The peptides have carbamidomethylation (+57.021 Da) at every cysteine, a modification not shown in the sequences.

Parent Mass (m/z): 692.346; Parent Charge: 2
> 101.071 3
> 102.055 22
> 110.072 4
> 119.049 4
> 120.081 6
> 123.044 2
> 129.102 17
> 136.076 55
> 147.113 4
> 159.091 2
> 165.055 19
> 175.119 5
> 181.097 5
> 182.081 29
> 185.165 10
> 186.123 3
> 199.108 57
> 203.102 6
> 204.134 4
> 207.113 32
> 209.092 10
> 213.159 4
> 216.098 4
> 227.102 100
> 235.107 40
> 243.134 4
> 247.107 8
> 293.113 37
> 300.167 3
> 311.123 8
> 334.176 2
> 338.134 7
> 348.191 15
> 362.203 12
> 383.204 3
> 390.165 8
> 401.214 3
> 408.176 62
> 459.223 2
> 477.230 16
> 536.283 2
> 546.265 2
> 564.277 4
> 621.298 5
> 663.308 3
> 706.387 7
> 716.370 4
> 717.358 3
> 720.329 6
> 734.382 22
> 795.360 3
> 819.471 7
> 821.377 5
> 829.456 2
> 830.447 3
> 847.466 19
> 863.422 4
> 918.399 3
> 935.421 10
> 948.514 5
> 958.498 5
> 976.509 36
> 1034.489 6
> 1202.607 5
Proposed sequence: KGNTYGLIEPEY
ID confidence: 0.99
Runners-up: n/a
Chemical formula: C63H94N14O21
Monoisotopic mass: 1382.6718 Da
Matched intensity: 67%
Backbone bonds with an ion: 10 of 11
Protein match: Ribosome hibernation promoting factor (raiA, C7G8P2)
Residues: 165-176
Species: Roseburia intestinalis
Order not shown by the fragments: K1-G2
Matched peaks: 102.055: imm. E | 136.076: imm. Y | 182.081: y1 | 186.123: b2 | 199.108: internal EP-CO | 209.092: internal EP-H2O | 216.098: internal NT | 227.102: internal EP | 243.134: internal IE | 293.113: y2-H2O | 300.167: b3 | 311.123: y2 | 334.176: internal YGL | 383.204: b4-H2O | 390.165: y3-H2O | 401.214: b4 | 408.176: y3 | 536.283: a5 | 546.265: b5-H2O | 564.277: b5 | 621.298: b6 | 706.387: a7 | 716.370: b7-H2O | 717.358: b7-NH3 | 734.382: b7 | 819.471: a8 | 829.456: b8-H2O | 830.447: b8-NH3 | 847.466: b8 | 948.514: a9 | 958.498: b9-H2O | 976.509: b9 | 1202.607: b11

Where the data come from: The sample originates from Roseburia intestinalis L1-82. Conditions of this sample: strain: L1-82; genome: PRJNA30005; medium: YCFA with 0.5% glucose; time: mid-exponential phase. Digestion: trypsin. The measurements used Q Exactive as the mass spectrometer and HCD for fragmentation.